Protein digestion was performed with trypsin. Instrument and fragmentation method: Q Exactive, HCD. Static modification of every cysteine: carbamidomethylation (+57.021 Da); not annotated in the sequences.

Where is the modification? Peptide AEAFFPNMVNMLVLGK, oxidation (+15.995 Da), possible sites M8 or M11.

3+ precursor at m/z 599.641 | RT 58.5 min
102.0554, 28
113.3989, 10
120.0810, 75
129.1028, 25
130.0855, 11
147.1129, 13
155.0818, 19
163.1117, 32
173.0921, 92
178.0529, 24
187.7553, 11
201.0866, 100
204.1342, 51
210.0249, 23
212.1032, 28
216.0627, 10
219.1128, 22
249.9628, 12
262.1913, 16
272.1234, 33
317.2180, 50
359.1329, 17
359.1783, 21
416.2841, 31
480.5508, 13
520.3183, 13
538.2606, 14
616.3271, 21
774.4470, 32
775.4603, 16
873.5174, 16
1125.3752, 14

The answer is M8, corresponding to AEAFFPNM(ox)VNMLVLGK. Checked against y7 at 774.4470 and y8 at 873.5174: M8 fits, no fit for M11.

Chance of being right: 0.99
Annotated peaks: {"102.0554": "immonium E", "120.0810": "immonium F", "129.1028": "y1-H2O", "130.0855": "y1-NH3", "147.1129": "y1", "173.0921": "a2", "201.0866": "b2", "204.1342": "y2", "212.1032": "internal-PN", "219.1128": "internal-AF", "272.1234": "b3", "317.2180": "y3", "416.2841": "y4", "616.3271": "y11²⁺", "774.4470": "y7", "873.5174": "y8"}